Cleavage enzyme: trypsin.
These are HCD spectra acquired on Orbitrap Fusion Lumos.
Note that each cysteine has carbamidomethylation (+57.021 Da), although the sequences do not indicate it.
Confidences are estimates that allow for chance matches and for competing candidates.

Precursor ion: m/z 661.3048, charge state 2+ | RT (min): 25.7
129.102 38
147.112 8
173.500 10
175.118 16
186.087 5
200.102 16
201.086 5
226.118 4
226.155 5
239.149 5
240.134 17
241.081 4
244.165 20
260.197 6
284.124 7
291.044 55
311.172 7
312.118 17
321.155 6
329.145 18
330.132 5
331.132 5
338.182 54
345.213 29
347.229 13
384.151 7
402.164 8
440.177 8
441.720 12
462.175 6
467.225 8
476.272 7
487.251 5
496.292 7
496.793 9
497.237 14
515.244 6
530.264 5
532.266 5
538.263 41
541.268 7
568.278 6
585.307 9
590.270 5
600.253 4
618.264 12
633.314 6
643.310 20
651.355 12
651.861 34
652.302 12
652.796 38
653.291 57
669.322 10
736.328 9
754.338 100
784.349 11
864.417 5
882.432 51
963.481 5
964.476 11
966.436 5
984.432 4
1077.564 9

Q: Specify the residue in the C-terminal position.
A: R (arginine).

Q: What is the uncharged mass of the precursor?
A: Computed: 1320.595 Da. Method: (m/z − 1.00728) × 2.

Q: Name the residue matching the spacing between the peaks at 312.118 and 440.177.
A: Measured gap 128.059 versus residue mass 128.059: a match to glutamine (Q).

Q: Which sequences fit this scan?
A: [-17.0265]-QEAQKTDAEYR
How sure: almost certain, 99%
Alternative assignments: none found

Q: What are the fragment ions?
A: 175.118: y1, 338.182: y2, 467.225: y3, 538.263: y4, 653.291: y5, 754.338: y6, 882.432: y7, 441.720: y7^2, 541.268: y9^2, 241.081: b2, 312.118: b3, 440.177: b4, 568.278: b5, 669.322: b6, 784.349: b7, 984.432: b9, 321.155: y2-NH3, 736.328: y6-H2O, 864.417: y7-H2O, 497.237: y8-NH3^2, 532.266: y9-H2O^2, 284.124: a3, 652.302: p-H2O^2, 652.796: p-NH3^2, 200.102: internal AQ, 201.086: internal EA, 329.145: internal EAQ

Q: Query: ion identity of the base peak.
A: It is y6 at m/z 754.338: the last 6 residues (TDAEYR), charge 1+.